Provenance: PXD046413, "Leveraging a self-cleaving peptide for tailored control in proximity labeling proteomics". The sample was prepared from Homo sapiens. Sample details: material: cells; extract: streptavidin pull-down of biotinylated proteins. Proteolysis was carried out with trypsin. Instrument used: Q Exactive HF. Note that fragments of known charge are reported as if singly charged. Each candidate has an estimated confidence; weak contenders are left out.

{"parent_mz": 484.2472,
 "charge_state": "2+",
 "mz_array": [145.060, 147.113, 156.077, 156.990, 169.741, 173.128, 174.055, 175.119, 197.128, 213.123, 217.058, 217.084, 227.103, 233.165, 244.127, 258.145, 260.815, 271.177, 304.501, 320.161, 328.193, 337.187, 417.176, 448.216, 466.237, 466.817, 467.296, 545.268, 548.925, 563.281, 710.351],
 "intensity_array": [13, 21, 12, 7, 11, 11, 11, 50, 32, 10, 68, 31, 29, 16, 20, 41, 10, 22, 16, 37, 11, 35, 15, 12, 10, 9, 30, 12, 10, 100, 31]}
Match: SGLFPEW(kyn)K
Match probability: 90%
Modified residues: oxidation to kynurenine on W7 | Molecular formula: C46H66N10O13 | Mass error: -1.3 ppm | Explained intensity: 47% | Protein match: Synaptotagmin-like protein 4 (SYTL4, Q96C24) | Protein positions: 221-228 | Order not shown by the fragments: S1-G2, P5-E6
Ion assignments:
m/z 145.060: b2
m/z 147.113: y1
m/z 227.103: int PE
m/z 258.145: b3
m/z 320.161: y2-NH3
m/z 337.187: y2
m/z 417.176: int PEW(kyn)
m/z 448.216: y3-H2O
m/z 545.268: y4-H2O
m/z 563.281: y4
m/z 710.351: y5